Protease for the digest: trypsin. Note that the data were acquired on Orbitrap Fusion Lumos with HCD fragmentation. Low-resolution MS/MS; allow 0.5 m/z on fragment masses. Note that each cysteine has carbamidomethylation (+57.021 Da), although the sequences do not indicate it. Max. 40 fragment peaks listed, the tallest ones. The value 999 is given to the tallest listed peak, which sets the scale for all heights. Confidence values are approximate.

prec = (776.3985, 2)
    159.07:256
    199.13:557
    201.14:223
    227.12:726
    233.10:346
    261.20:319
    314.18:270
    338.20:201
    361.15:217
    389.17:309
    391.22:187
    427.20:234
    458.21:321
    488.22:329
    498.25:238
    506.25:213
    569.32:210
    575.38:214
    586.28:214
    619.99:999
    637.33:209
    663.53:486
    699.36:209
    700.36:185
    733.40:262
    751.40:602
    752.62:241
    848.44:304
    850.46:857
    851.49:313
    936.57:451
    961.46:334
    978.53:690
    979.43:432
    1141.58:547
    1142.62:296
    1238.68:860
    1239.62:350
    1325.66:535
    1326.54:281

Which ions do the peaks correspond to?
391.22 = y3 +MIK | 506.25 = y4 +D | 637.33 = y5 +M | 751.40 = y6 +N | 850.46 = y7 +V | 978.53 = y8 +Q | 1141.58 = y9 +Y | 1238.68 = y10 +P | 619.99 = y10^2+ | 1325.66 = y11 +S | 663.53 = y11^2+ | 227.12 = b2 +LL | 314.18 = b3 +S | 733.40 = y6-H2O | 199.13 = a2 | 851.49 = y7 M+1 | 979.43 = y8 M+1 | 1142.62 = y9 M+1 | 1239.62 = y10 M+1 | 1326.54 = y11 M+1

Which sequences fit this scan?
LLSPYQVNMDMIK
Confidence: secure